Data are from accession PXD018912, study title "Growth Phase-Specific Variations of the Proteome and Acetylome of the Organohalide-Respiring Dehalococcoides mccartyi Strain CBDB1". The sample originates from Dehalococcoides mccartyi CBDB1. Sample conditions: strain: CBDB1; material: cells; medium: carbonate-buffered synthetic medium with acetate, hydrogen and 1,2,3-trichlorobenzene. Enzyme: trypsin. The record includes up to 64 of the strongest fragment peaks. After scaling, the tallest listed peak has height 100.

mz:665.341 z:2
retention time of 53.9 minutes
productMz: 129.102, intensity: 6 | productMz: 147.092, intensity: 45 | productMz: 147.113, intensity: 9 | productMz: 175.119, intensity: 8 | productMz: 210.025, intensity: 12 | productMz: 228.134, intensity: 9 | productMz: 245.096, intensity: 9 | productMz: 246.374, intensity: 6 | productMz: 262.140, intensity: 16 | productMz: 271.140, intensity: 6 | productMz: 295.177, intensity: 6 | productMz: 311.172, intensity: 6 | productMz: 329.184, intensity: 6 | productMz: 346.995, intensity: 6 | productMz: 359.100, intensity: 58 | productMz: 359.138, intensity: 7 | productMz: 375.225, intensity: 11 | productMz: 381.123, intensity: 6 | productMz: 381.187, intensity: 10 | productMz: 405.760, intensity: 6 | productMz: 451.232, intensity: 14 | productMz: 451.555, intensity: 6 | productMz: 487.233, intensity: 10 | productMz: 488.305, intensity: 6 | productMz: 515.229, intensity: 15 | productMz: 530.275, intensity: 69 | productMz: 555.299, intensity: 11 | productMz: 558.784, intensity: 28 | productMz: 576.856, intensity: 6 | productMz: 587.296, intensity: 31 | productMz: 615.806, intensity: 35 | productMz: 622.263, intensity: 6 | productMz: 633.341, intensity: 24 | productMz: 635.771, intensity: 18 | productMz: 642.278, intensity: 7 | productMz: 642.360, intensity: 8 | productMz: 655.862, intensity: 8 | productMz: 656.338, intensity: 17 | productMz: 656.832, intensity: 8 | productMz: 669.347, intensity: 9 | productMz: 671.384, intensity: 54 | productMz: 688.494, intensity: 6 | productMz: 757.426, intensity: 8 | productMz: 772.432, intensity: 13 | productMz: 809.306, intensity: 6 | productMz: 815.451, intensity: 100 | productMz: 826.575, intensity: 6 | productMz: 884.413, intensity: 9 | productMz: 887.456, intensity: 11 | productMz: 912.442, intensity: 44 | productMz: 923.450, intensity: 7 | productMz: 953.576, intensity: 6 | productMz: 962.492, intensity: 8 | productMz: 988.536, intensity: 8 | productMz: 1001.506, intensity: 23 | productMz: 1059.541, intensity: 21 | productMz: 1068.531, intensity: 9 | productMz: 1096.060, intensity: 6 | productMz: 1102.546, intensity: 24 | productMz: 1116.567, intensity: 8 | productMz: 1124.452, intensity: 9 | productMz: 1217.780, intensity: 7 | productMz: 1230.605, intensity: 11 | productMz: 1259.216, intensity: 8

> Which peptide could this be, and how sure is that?
1. VGGGPM[Oxidation]PTELLDK, probability 0.99

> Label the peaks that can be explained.
a2 (129.102), y1 (147.113), internal-PM[Oxidation] (245.096), y2 (262.140), b4 (271.140), internal-GGPM[Oxidation] (359.138), y3 (375.225), b6-CH4SO (451.232), a6 (487.233), y4 (488.305), b6 (515.229), y9 2+ (530.275), y11-CH4SO 2+ (555.299), y10 2+ (558.784), y11 2+ (587.296), y12 2+ (615.806), precursor-CH4SO 2+ (633.341), precursor-H2O 2+ (656.338), precursor-NH3 2+ (656.832), internal-PTELLD (669.347), y7 (815.451), y8 (962.492), y9 (1059.541), b11 (1068.531), y10 (1116.567), y12 (1230.605)

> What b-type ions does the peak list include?
b4, b6 and b11.

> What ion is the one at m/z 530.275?
The m/z 530.275 peak is y9 2+, meaning the last 9 residues (PMPTELLDK), charge 2+.

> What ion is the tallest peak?
The ion at m/z 815.451 is y7, corresponding to the last 7 residues (PTELLDK), charge 1+.